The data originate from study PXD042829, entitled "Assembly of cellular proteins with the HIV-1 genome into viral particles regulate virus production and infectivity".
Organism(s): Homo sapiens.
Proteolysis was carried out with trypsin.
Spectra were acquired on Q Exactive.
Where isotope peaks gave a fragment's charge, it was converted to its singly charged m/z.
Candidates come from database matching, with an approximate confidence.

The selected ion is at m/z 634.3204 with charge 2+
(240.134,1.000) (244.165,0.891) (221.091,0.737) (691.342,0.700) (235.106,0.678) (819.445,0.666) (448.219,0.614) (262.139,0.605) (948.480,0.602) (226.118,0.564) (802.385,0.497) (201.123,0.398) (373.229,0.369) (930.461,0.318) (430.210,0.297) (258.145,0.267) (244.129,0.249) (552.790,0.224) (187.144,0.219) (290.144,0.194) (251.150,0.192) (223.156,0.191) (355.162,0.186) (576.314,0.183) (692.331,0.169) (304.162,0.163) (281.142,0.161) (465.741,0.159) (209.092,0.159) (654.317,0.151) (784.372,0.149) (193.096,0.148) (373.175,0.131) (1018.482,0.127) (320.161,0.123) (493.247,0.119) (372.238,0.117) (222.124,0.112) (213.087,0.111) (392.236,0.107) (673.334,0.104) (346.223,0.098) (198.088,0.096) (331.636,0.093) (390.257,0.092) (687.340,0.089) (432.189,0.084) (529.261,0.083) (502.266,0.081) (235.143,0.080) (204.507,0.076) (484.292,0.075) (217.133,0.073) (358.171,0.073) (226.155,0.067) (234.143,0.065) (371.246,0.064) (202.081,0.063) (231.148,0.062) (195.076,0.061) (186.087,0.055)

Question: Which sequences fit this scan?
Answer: YGVEKDKWDK, probability 0.99

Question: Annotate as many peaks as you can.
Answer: 262.139 is y2 | 448.219 is y3 | 576.314 is y4 | 691.342 is y5 | 819.445 is y6 | 948.480 is y7 | 552.790 is y9^2 | 221.091 is b2 | 320.161 is b3 | 692.331 is b6 | 244.129 is y2-H2O | 430.210 is y3-H2O | 673.334 is y5-H2O | 930.461 is y7-H2O | 465.741 is y7-H2O^2 | 193.096 is a2 | 240.134 is internal-EK-H2O | 258.145 is internal-EK | 355.162 is internal-EKD-H2O | 373.175 is internal-EKD

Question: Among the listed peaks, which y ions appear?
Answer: y2, y3, y4, y5, y6, y7 and y9.

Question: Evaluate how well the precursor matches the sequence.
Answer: Against the calculated m/z of 634.3195, the error is +1.4 ppm.

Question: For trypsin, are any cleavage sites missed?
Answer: Missed cleavages: 2; C-terminal to K5 and K7.